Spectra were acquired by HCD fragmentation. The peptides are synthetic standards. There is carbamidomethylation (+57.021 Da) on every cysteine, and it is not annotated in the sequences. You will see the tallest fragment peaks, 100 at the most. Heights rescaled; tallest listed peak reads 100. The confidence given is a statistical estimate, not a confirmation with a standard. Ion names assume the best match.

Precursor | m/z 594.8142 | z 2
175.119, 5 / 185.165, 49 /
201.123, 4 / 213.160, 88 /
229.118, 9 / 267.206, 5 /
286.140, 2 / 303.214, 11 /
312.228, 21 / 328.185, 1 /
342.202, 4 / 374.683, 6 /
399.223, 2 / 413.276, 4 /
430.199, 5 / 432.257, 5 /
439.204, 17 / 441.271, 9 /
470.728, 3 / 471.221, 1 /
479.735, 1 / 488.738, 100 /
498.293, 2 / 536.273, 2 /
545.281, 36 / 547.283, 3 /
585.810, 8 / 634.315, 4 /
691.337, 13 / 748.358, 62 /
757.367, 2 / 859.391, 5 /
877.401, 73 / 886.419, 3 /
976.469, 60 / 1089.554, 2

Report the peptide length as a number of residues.
Number of residues: 11.

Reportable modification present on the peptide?
No.

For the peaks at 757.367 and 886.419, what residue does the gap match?
The observed gap, 129.052, agrees with the residue mass of glutamate (E), 129.043.

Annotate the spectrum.
y1	175.119
a2	185.165
int VE-CO	201.123
b2	213.160
int VE	229.118
int VEG	286.140
y2	303.214
b3	312.228
int LVE	342.202
y7^2	374.683
int LVEG	399.223
a4	413.276
y8-H2O^2	430.199
y3	432.257
y8^2	439.204
b4	441.271
y9-H2O^2	479.735
y9^2	488.738
b5	498.293
y10-H2O^2	536.273
y10^2	545.281
y4	547.283
precursor-H2O^2	585.810
y5	634.315
y6	691.337
y7	748.358
b8	757.367
y8-H2O	859.391
y8	877.401
b9	886.419
y9	976.469
y10	1089.554

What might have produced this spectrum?
VLVEGGSDEKR (high, 99%)

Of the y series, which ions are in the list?
y1, y2, y3, y4, y5, y6, y7, y8, y9 and y10.

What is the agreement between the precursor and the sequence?
From the calculated m/z, 594.8146, an error of -0.6 ppm follows.

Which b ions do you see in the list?
b2, b3, b4, b5, b8 and b9.